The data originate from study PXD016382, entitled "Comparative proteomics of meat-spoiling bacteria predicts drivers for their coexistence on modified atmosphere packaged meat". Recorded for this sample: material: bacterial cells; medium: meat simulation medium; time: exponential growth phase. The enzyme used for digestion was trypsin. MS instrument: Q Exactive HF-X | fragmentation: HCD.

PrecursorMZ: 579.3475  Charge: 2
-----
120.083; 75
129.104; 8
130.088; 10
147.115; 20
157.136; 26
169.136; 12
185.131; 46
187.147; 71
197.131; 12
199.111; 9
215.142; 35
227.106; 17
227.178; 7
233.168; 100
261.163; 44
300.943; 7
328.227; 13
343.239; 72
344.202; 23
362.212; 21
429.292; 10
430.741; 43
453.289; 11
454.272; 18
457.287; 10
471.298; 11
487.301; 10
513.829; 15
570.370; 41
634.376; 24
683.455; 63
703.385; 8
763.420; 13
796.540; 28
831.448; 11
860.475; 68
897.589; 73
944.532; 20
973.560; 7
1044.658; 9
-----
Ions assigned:
ion	m/z
imm F	120.083
a2	157.136
b2	185.131
y8++	430.741
y5	487.301
y6	634.376
y7	763.420
y8	860.475
y9	973.560
Ranked matches:
#1 ALLPEFALAGR - confident
Backbone bonds with an ion: 5 of 10 | Species: Brochothrix thermosphacta | Measured neutral mass: 1156.680 Da | Order not shown by the fragments: A1-L2, A7-R11
Probably co-isolated: LFTILVQPVK/2 at m/z 579.38, with y1 147.115, b2 261.163, y3 343.239, b3 362.212, y4 471.298, y5 570.370, y6 683.455, y7 796.540, y8 897.589, y9 1044.658